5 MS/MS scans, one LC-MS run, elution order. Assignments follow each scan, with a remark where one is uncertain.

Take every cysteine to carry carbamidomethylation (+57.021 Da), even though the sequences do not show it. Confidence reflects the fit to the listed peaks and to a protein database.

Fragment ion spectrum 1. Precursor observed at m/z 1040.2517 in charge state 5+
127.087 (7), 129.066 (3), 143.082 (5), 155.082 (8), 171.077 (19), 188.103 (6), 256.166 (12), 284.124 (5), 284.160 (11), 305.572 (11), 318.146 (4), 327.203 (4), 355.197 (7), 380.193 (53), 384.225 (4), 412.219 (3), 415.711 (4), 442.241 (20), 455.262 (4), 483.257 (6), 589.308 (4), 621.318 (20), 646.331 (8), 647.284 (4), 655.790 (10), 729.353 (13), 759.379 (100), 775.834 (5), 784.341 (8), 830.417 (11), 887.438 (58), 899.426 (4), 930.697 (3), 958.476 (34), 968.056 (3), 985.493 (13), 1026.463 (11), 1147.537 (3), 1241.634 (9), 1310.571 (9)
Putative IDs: unidentified
Observed mass: 5196.222 Da

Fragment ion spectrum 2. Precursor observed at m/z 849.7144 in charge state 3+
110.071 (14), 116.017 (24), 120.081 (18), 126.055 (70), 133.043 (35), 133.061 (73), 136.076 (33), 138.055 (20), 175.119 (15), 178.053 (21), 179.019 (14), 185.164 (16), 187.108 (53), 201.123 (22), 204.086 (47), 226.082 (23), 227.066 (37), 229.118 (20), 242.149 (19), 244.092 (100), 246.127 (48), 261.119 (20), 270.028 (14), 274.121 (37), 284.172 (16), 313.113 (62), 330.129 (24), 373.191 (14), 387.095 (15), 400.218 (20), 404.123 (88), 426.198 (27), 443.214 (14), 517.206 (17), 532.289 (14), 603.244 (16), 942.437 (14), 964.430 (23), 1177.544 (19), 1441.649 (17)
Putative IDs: no peptide assigned
Observed mass: 2546.121 Da

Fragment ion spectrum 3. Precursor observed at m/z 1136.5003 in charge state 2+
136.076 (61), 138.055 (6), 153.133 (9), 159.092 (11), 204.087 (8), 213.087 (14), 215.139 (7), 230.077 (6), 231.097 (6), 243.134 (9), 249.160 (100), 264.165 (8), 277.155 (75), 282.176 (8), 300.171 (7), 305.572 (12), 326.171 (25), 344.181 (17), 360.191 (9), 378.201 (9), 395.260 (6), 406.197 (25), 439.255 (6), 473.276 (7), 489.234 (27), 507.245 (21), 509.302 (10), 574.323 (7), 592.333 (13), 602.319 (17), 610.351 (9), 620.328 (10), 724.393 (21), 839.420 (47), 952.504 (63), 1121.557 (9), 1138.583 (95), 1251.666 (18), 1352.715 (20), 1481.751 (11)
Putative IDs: none found
Observed mass: 2270.986 Da

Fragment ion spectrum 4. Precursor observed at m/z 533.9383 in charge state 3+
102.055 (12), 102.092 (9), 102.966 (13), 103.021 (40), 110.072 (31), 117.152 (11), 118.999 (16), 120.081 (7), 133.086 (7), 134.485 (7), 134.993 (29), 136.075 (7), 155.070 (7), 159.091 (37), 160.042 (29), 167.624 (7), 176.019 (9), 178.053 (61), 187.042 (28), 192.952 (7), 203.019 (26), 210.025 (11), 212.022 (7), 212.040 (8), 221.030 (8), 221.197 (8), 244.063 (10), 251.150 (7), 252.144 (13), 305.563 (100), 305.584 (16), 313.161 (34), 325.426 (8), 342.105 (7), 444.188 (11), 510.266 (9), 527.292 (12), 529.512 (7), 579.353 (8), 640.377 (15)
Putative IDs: not identified
Observed mass: 1598.793 Da

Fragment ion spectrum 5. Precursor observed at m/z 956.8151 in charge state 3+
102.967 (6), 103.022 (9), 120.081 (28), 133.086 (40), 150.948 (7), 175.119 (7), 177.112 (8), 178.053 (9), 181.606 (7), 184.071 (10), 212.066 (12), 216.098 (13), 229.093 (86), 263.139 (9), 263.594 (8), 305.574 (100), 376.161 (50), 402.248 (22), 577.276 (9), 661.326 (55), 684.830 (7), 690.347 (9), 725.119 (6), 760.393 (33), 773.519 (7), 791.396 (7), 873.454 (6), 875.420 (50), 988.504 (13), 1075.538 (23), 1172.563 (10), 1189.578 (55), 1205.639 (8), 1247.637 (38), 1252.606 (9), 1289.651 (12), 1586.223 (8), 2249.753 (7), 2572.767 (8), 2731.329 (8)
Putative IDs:
1. NNFPYVRDFVTNLVNSLDVGSDNIR (0.99)
PTMs: none; Calculated mass: 2867.4202 Da; Observed mass: 2867.423 Da
Peak identities:
Imm-F: 120.081
y1: 175.119
b2-NH3: 212.066
int TN: 216.098
b2: 229.093
int YV: 263.139
b3: 376.161
y3: 402.248
b9++: 577.276
y6: 661.326
y7: 760.393
y8: 875.420
y9: 988.504
y10: 1075.538
y11-NH3: 1172.563
y11: 1189.578
b10: 1252.606

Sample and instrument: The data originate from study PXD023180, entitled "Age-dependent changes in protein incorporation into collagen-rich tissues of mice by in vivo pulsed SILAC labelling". Material from Mus musculus was analysed. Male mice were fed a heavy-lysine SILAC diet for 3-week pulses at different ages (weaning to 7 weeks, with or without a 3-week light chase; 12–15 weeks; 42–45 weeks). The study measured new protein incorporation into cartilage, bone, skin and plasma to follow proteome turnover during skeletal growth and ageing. Sample conditions: treatment: pulsed SILAC heavy lysine diet. The protease here was trypsin. How were the ions fragmented? By HCD.